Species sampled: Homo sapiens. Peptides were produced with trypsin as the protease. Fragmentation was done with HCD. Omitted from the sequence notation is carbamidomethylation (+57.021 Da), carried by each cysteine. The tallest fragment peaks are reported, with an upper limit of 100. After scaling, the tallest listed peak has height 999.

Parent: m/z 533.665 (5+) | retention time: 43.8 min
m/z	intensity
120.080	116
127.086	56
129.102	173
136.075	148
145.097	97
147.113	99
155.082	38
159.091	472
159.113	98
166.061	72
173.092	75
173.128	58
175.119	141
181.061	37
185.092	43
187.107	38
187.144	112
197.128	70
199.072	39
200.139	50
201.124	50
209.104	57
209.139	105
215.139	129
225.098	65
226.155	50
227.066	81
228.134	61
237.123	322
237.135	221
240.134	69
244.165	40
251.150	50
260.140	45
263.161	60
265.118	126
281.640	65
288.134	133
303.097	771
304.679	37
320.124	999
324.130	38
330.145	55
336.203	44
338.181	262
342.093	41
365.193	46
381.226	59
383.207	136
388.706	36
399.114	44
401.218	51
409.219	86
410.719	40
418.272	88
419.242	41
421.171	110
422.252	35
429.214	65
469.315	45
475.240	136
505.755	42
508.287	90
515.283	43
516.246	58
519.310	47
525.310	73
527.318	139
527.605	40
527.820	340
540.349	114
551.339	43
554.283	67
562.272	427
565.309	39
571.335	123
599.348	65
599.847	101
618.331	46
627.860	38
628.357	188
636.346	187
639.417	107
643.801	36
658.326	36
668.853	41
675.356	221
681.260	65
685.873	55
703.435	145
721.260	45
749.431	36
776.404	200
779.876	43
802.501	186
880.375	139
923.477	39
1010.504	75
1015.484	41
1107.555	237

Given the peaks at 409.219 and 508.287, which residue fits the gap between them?
The spacing comes out at 99.068. That corresponds to valine (V), residue mass 99.068.

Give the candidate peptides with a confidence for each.
ATVHVQLQDQNDHAPSFTLSHYR - 99%

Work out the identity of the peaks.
{"175.12": "y1", "338.18": "y2", "475.24": "y3", "562.27": "y4", "281.64": "y4 2+", "675.36": "y5", "776.40": "y6", "388.71": "y6 2+", "923.48": "y7", "1010.50": "y8", "505.76": "y8 2+", "1107.56": "y9", "554.28": "y9 2+", "658.33": "y11 2+", "173.09": "b2", "409.22": "b4", "508.29": "b5", "636.35": "b6", "749.43": "b7", "155.08": "b2-H2O", "618.33": "b6-H2O", "145.10": "a2", "244.17": "a3", "381.23": "a4", "324.13": "int DHA", "336.20": "int VHV", "365.19": "int HVQ", "120.08": "Imm-F", "136.08": "Imm-Y"}

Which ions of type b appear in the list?
b2, b4, b5, b6 and b7.

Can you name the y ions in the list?
y1, y2, y3, y4, y5, y6, y7, y8, y9 and y11.